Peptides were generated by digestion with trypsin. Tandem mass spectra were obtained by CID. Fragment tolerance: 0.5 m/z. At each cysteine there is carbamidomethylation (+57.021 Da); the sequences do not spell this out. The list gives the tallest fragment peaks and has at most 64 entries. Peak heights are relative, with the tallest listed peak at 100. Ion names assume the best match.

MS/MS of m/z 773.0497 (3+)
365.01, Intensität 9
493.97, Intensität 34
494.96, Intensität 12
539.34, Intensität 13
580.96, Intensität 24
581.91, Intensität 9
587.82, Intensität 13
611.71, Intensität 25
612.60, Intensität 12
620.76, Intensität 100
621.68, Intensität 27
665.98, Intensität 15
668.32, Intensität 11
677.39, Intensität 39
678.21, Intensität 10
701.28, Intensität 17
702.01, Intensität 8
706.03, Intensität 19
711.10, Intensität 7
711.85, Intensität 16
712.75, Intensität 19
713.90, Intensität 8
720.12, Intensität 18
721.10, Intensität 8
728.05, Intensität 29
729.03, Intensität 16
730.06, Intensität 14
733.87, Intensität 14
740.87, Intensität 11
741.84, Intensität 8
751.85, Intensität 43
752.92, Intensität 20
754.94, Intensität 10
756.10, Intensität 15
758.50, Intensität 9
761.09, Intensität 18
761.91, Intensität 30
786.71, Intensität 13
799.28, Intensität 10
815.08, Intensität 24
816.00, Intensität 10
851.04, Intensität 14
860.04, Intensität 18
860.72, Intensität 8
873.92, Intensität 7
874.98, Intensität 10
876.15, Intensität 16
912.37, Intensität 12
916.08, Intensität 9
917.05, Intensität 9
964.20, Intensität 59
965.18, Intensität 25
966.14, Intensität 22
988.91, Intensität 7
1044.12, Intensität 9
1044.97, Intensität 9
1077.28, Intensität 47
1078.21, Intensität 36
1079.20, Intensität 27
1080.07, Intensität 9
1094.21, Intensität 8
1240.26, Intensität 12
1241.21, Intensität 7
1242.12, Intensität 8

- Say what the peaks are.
  365.01 y(3) +AM(+15.99)K, 493.97 y(4) +E, 580.96 y(5) +S, 728.05 y(6) +F, 815.08 y(7) +S, 916.08 y(8) +T, 1240.26 y(12), 620.76 y(12)++, 677.39 y(13)++ +L, 733.87 y(14)++ +I, 799.28 y(15)++ +M, 720.12 b(6), 964.20 b(8) +MI, 1077.28 b(9) +L, 587.82 b(10)++ +P, 701.28 b(13)++ +VGA, 751.85 b(14)++ +T, 912.37 b(17)++ +SFS, 711.10 y(6)-NH3, 702.01 b(6)-H2O, 494.96 y(4) M+1, 581.91 y(5) M+1, 721.10 b(6) M+1, 729.03 y(6) M+1, 816.00 y(7) M+1, 965.18 b(8) M+1, 1078.21 b(9) M+1, 1241.21 y(12) M+1

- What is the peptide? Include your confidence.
  LAMQEFMILPVGATSFSEAM(+15.99)K
Assignment confidence: 99%

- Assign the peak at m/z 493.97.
  m/z 493.97 is due to y(4), that is, the last 4 residues (EAMK), charge 1+.